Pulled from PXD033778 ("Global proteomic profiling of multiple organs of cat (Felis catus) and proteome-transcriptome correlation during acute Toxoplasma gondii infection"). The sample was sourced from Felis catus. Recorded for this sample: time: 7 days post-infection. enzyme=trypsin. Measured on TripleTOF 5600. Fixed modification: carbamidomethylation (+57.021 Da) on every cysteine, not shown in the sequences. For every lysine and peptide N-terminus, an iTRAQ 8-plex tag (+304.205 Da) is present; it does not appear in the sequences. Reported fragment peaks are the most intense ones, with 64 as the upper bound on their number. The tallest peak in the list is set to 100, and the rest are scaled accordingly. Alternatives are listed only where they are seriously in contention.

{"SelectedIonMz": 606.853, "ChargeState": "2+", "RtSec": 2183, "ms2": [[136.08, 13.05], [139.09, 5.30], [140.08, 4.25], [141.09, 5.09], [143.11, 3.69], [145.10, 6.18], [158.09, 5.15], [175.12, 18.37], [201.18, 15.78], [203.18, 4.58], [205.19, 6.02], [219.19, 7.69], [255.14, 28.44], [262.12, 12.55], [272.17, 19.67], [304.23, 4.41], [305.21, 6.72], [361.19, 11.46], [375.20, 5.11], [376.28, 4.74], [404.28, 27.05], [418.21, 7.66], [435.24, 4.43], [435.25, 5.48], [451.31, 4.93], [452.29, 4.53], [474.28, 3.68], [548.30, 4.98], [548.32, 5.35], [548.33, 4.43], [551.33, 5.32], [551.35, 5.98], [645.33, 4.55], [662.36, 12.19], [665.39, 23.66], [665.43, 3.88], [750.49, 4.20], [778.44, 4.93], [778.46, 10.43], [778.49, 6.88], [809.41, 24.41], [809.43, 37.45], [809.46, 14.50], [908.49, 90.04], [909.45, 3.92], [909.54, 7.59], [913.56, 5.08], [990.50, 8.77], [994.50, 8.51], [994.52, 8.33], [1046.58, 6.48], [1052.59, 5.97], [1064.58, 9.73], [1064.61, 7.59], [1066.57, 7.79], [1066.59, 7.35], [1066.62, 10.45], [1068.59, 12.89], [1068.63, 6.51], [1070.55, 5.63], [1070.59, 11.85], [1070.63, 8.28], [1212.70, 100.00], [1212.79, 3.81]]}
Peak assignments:
y1 +R 175.12
y2 +P 272.17
y3 +Y 435.24
y4 +L 548.32
y5 +N 662.36
y6 +F 809.43
b1 +V 404.28
b2 +F 551.35
b3 +N 665.39
b4 +L 778.49
y1-NH3 158.09
y2-NH3 255.14
y3-NH3 418.21
y5-NH3 645.33
a1 376.28
precursor 1212.70
int(FNL) 375.20
Imm-Y 136.08
intact tag 305.21
Proposed peptide: VFNLYPR
Est. probability: 99%
Chemical formula: C51[13C]7H89N14[15N]O13
Calculated mass: 1211.6969 Da
Intensity explained: 45%
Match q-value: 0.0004
Observed mass: 1211.691 Da
Residues the ladder does not order: none